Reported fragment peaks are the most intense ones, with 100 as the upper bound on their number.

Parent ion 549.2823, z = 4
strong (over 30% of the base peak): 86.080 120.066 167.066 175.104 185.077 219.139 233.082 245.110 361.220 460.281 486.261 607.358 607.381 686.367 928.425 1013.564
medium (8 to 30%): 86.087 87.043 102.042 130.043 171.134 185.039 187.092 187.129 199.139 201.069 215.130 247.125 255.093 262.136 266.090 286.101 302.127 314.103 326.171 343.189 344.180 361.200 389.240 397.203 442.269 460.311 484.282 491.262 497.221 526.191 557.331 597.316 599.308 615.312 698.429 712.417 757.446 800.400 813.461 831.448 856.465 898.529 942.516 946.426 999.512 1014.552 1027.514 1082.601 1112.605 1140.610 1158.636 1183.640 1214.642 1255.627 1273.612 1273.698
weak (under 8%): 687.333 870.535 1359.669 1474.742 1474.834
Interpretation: EMAETLRDVIDSNIFVVSR (0.90)
Formula: C94H156N26O32S
Mass error: -4.5 ppm
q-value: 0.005
Protein: Global transcriptional regulator CodY (codY, P39779)
Position in protein: 26-44
Neutral mass: 2193.100 Da
Fragment annotation: 361.220 [y3]; 607.358 [y5]; 928.425 [b8-18]; 946.426 [b8]; 1273.612 [b11]

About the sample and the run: Taxonomy: Bacillus subtilis. Sample conditions: extract: phosphopeptide enrichment. The proteins had been digested by trypsin. Acquisition was done on TripleTOF 5600.